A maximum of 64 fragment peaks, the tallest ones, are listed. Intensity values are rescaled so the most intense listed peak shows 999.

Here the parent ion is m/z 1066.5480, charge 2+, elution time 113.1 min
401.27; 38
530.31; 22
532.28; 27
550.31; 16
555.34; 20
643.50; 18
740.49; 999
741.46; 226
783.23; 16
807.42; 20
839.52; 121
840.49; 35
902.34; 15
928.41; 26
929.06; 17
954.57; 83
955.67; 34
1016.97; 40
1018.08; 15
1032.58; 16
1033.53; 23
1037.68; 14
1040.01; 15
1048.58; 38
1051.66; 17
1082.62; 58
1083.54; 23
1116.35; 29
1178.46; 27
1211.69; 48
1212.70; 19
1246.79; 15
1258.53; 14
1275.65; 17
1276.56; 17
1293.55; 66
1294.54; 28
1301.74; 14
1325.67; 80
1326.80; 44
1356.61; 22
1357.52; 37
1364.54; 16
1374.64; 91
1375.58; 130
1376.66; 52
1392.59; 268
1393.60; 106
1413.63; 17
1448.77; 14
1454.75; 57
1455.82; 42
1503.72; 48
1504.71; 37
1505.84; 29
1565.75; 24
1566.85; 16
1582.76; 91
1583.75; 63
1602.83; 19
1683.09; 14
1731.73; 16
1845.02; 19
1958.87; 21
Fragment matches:
401.27 y3
530.31 y4
740.49 y6
839.52 y7
954.57 y8
1082.62 y9
1211.69 y10
1325.67 y11
1454.75 y12
1582.76 y13
928.41 y16++
550.31 b5
807.42 b7
1178.46 b10
1293.55 b11
1392.59 b12
1565.75 y13-NH3
532.28 b5-H2O
1033.53 b9-NH3
1374.64 b12-H2O
1375.58 b12-NH3
741.46 y6 13C
840.49 y7 13C
955.67 y8 13C
1083.54 y9 13C
1212.70 y10 13C
1294.54 b11 13C
1326.80 y11 13C
1376.66 b12-NH3 13C
1393.60 b12 13C
1455.82 y12 13C
1566.85 y13-NH3 13C
1583.75 y13 13C
First choice: YISSVQENEQDVPLEILR
Match confidence: 99%
Modifications: none; Elemental formula: C93H150N24O33; Calculated mass: 2131.0797 Da; Backbone bonds with an ion: 11 of 17; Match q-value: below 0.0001; Precursor neutral mass: 2131.081 Da; Order taken from the database: Y1-I2, S3-V5, P13-L14, I16-R18

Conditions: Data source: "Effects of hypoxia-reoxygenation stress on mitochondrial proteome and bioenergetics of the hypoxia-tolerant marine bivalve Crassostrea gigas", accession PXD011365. The sample material stems from Magallana gigas. Cleavage enzyme: trypsin. Fragmentation was done with CID. MS2 resolution: low (0.5 m/z tolerance).